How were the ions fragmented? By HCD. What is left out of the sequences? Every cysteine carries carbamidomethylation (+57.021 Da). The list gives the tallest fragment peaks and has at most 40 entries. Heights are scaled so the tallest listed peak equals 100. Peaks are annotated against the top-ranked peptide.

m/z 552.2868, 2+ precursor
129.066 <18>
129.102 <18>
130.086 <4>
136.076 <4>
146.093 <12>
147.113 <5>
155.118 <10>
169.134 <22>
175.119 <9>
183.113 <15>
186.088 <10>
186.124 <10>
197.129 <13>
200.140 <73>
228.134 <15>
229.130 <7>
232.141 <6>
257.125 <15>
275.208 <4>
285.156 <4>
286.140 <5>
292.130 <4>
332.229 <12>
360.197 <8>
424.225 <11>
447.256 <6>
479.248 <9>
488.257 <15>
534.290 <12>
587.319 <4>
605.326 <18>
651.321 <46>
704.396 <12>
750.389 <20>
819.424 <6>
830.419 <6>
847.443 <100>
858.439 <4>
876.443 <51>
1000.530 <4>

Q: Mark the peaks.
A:
147.113 → y1+ +K
275.208 → y2+ +K
332.229 → y3+ +G
447.256 → y4+ +D
534.290 → y5+ +S
605.326 → y6+ +A
704.396 → y7+ +V
819.424 → y8+ +D
876.443 → y9+ +G
228.134 → b2+ +NL
285.156 → b3+ +G
129.102 → y1-H2O+
130.086 → y1-NH3+
587.319 → y6-H2O+
858.439 → y9-H2O+
200.140 → a2+
286.140 → LGD internal

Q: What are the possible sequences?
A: NLGDVASDGKK (secure, 99%)

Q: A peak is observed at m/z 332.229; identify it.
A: The annotation at m/z 332.229 is y3+, which stands for the last 3 residues (GKK), charge 1+.

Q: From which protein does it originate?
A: Matrin-3 (MATR3, P43243), residues 683 to 693.